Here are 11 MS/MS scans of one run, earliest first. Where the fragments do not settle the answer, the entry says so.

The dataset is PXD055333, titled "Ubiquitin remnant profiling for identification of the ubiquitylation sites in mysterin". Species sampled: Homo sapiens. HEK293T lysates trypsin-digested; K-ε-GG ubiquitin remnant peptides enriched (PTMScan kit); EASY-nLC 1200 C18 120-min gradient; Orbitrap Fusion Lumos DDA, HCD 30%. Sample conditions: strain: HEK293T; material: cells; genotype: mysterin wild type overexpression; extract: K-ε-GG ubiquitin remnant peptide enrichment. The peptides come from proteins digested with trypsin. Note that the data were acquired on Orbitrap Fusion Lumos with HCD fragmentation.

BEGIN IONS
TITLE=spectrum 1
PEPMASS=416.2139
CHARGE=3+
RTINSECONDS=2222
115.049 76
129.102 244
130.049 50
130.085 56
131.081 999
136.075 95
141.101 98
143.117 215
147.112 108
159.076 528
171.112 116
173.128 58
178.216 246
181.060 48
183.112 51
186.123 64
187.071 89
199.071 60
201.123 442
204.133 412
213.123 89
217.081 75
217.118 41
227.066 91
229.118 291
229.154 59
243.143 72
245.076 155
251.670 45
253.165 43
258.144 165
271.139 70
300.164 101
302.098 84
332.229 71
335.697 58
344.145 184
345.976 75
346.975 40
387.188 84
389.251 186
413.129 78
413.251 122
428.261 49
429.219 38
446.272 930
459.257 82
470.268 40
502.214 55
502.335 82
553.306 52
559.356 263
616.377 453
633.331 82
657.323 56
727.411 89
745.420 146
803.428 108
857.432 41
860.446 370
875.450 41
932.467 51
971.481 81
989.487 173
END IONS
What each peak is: y1 = 147.112, y2 = 204.133, y3 = 446.272, y4 = 559.356, y5 = 616.377, y6 = 745.420, y7 = 860.446, y8 = 989.487, b2 = 159.076, b3 = 258.144, b4 = 387.188, b5 = 502.214, y1-H2O = 129.102, y1-NH3 = 130.085, y2-H2O = 186.123, y3-H2O = 428.261, y6-H2O = 727.411, y8-H2O = 971.481, a2 = 131.081, int. AV-CO = 143.117, int. AV = 171.112, int. EG = 187.071, int. VE-CO = 201.123, int. ED-CO = 217.081, int. ED-H2O = 227.066, int. VE = 229.118, int. ED = 245.076, int. K(+114.04)G = 300.164, int. DEG = 302.098, int. VED = 344.145, int. GLK(+114.04) = 413.251, int. GLK(+114.04)G = 470.268
Leading candidate: SAVEDEGLK(+114.04)GK (confidence 99%)
Calculated monoisotopic mass: 1245.6201 Da; Precursor error: -0.2 ppm; Share of listed intensity explained: 76%; Protein: Heat shock 70 kDa protein 1A (HSPA1A, P0DMV8); Stretches of unproven order: S1-A2

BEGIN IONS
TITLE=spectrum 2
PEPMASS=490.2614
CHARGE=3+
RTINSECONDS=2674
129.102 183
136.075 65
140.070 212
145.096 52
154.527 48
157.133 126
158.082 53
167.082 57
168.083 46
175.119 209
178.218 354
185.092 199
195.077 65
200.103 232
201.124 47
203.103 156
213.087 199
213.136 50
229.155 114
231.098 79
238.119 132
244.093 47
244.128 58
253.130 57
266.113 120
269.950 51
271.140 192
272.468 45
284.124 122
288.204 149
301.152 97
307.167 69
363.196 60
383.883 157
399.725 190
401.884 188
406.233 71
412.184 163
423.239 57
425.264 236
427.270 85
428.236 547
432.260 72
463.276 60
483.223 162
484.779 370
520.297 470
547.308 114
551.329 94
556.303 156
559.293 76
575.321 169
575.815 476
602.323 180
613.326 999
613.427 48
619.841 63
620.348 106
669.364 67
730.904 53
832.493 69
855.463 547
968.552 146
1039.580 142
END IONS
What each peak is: y1 = 175.119, y2 = 288.204, y3 = 425.264, y3²⁺ = 213.136, y4 = 556.303, y5 = 613.326, y5²⁺ = 307.167, y6 = 855.463, y6²⁺ = 428.236, y7 = 968.552, y7²⁺ = 484.779, y8 = 1039.580, y8²⁺ = 520.297, y10²⁺ = 619.841, b2 = 231.098, y9-NH3²⁺ = 575.815, b2-H2O = 213.087, b3-H2O = 284.124, b4-H2O = 412.184, b5-H2O = 483.223, a2 = 203.103, int. AQ = 200.103, int. AQA = 271.140, int. TAQ = 301.152, int. AIK(+114.04) = 427.270
Leading candidate: ETAQAIK(+114.04)GMHIR (confidence 99%)
Calculated monoisotopic mass: 1467.7616 Da; Precursor error: +0.5 ppm; Share of listed intensity explained: 61%; Protein: Large ribosomal subunit protein uL22 (RPL17, P18621); Stretches of unproven order: E1-T2, A3-Q4

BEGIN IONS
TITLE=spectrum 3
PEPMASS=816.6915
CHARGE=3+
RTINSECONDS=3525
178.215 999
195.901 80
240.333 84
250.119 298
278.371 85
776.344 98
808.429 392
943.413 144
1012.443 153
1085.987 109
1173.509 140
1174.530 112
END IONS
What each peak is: y8 = 943.413, y10 = 1173.509, y17²⁺ = 1012.443, y18²⁺ = 1085.987, a2 = 250.119
Leading candidate: NYFTDK(+114.04)AASYTEEDENHTAK (confidence 60%)

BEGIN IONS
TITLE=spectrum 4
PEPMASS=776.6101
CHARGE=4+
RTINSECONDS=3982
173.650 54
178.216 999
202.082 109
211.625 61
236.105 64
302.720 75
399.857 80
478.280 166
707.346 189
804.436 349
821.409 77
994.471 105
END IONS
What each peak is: y4 = 478.280, y6 = 707.346, y9 = 994.471, b2 = 202.082
Leading candidate: SNSVEM(+15.99)DWVLK(+114.04)HTGPNSPDTANDGFVR (confidence 60%)

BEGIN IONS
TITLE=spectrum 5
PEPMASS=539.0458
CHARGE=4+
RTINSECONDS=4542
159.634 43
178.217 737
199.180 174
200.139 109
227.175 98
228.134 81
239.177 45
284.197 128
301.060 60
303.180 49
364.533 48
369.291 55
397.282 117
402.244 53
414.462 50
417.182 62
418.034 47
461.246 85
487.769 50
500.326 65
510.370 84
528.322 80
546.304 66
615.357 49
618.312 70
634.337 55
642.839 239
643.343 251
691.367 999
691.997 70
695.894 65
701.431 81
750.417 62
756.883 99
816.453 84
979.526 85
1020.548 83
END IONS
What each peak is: y5 = 701.431, y6 = 816.453, y7 = 979.526, y10²⁺ = 642.839, y11²⁺ = 691.367, y11³⁺ = 461.246, y12²⁺ = 756.883, y17²⁺ = 1020.548, b2 = 227.175, b4 = 397.282, b5 = 510.370, a2 = 199.180, int. ILG = 284.197, y10²⁺ M+1 = 643.343
Leading candidate: LILGLMMPPAHYDAK(+114.04)QLK (confidence 95%)
Calculated monoisotopic mass: 2152.1537 Da; Precursor error: +0.2 ppm; Share of listed intensity explained: 56%; Protein: Annexin A6 (ANXA6, P08133); Stretches of unproven order: L3-G4, P9-H11, A14-K18

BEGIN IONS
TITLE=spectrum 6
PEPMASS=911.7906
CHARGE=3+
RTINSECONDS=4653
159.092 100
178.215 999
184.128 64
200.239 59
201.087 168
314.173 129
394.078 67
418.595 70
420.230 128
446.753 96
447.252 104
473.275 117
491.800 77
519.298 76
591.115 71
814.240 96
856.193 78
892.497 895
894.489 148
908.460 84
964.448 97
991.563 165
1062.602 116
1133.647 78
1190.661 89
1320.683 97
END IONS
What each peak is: y3 = 420.230, y4 = 519.298, y7 = 892.497, y7²⁺ = 446.753, y8 = 991.563, y9 = 1062.602, y10 = 1133.647, y11 = 1190.661, b2 = 201.087, b3 = 314.173, int. VPIY = 473.275, imm. W = 159.092, y7²⁺ M+1 = 447.252
Leading candidate: EAIWEEK(+114.04)QGTQEGAAVPIYVIC(+57.02)K (confidence 90%)
Calculated monoisotopic mass: 2732.3480 Da; Precursor error: +0.7 ppm; Share of listed intensity explained: 53%; Protein: Adenylyltransferase and sulfurtransferase MOCS3 (MOCS3, O95396); Stretches of unproven order: E1-A2, W4-E12, P17-Y19, I21-K23

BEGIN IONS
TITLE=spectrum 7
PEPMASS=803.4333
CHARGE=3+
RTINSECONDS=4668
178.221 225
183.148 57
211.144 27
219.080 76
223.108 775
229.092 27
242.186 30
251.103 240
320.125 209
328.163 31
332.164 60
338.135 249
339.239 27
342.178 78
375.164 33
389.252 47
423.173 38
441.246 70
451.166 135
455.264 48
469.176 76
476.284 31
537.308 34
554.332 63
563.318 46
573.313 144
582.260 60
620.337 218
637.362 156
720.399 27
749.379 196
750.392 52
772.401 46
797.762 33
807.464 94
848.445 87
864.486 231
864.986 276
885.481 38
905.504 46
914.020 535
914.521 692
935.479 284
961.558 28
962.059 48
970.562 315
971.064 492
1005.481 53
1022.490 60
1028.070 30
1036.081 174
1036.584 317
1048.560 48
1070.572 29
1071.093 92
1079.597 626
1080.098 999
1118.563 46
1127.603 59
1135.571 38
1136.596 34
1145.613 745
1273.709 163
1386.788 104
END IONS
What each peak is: y2 = 389.252, y3 = 476.284, y4 = 563.318, y5 = 620.337, y6 = 749.379, y7 = 848.445, y8 = 935.479, y9 = 1048.560, y10 = 1145.613, y10²⁺ = 573.313, y11 = 1273.709, y11²⁺ = 637.362, y12 = 1386.788, y14²⁺ = 807.464, y15²⁺ = 864.486, y16²⁺ = 914.020, y17²⁺ = 970.562, y18²⁺ = 1036.081, y19²⁺ = 1079.597, b2 = 251.103, b3 = 338.135, b4 = 469.176, b5 = 582.260, b9 = 1022.490, b10 = 1135.571, y10-H2O = 1127.603, y16-NH3²⁺ = 905.504, y17-H2O²⁺ = 961.558, y17-NH3²⁺ = 962.059, y19-NH3²⁺ = 1071.093, b3-H2O = 320.125, b4-H2O = 451.166, b9-NH3 = 1005.481, b10-NH3 = 1118.563, a2 = 223.108, p-NH3³⁺ = 797.762, int. PI-CO = 183.148, int. PI = 211.144, int. SM = 219.080, int. NN = 229.092, int. LK = 242.186, int. VNN = 328.163, int. SMI = 332.164, int. LKP = 339.239, int. NNL = 342.178, int. IVNN = 441.246, int. NNLL = 455.264, y15²⁺ M+1 = 864.986, y16²⁺ M+1 = 914.521, y17²⁺ M+1 = 971.064, y18²⁺ M+1 = 1036.584, y19²⁺ M+1 = 1080.098
Leading candidate: SYSMIVNNLLKPISVEGSSK(+114.04)K (confidence 98%)
Calculated monoisotopic mass: 2407.2781 Da; Precursor error: -0.0 ppm; Share of listed intensity explained: 94%; Protein: Calcyclin-binding protein (CACYBP, Q9HB71); Stretches of unproven order: S1-Y2, N8-L9, K20-K21

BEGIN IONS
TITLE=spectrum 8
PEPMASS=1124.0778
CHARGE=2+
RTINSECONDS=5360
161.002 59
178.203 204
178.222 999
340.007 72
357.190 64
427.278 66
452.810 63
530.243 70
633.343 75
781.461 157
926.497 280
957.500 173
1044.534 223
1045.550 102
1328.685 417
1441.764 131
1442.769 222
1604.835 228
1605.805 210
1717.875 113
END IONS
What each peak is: y9 = 957.500, y10 = 1044.534, y13 = 1328.685, y14 = 1441.764, y15 = 1604.835, b3 = 530.243, y14 M+1 = 1442.769
Leading candidate: (+42.01)-MNK(+114.04)LYIGNLSPAVTADDLR (confidence 90%)
Calculated monoisotopic mass: 2246.1365 Da; Precursor error: +2.0 ppm; Share of listed intensity explained: 37%; Protein: Insulin-like growth factor 2 mRNA-binding protein 2 (IGF2BP2, Q9Y6M1); Stretches of unproven order: M1-K3, G7-L9, P11-R19

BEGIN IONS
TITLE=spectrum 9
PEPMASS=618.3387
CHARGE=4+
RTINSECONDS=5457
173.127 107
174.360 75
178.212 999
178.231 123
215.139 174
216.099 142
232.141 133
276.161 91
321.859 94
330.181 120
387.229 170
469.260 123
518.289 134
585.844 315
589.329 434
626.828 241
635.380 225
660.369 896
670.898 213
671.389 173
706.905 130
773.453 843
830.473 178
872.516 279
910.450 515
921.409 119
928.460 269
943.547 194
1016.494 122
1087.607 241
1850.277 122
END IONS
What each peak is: y3 = 518.289, y4 = 589.329, y5 = 660.369, y6 = 773.453, y6²⁺ = 387.229, y7 = 872.516, y9 = 1087.607, b8 = 928.460, b8-H2O = 910.450, b11-H2O²⁺ = 626.828, a2 = 215.139, int. SQ = 216.099
Leading candidate: ELAKVEEEIQTLSQVLAAK(+114.04)EK (confidence 90%)
Calculated monoisotopic mass: 2469.3326 Da; Precursor error: -2.8 ppm; Share of listed intensity explained: 54%; Protein: Tumor protein D52 (TPD52, P55327); Stretches of unproven order: E1-E8, I9-L12, S13-Q14, K19-K21

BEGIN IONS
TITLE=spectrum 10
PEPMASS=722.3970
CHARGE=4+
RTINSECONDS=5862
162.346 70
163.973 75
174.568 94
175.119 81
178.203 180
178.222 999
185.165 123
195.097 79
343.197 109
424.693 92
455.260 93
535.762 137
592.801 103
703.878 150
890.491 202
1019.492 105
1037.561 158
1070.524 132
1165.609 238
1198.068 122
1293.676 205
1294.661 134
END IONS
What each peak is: y1 = 175.119, y6 = 890.491, y7 = 1037.561, y8 = 1165.609, y9 = 1293.676, y10²⁺ = 703.878, b4 = 343.197, b10 = 1070.524
Leading candidate: AALSSQQQQQLALLLQQFQTLK(+114.04)MR (confidence 90%)
Calculated monoisotopic mass: 2885.5545 Da; Precursor error: +1.5 ppm; Share of listed intensity explained: 35%; Protein: GRB10-interacting GYF protein 2 (GIGYF2, Q6Y7W6); Stretches of unproven order: A1-S4, S5-Q10, L11-L14, Q19-M23

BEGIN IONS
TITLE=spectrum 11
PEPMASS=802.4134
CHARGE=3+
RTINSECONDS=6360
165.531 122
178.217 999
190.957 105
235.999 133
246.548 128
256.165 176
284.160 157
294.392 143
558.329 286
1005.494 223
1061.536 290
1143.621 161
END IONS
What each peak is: y5 = 558.329, y9 = 1143.621, y17²⁺ = 1061.536, b3 = 284.160, a3 = 256.165
Leading candidate: (+42.01)-AGILFEDIFDVK(+114.04)DIDPEGKK (confidence 55%)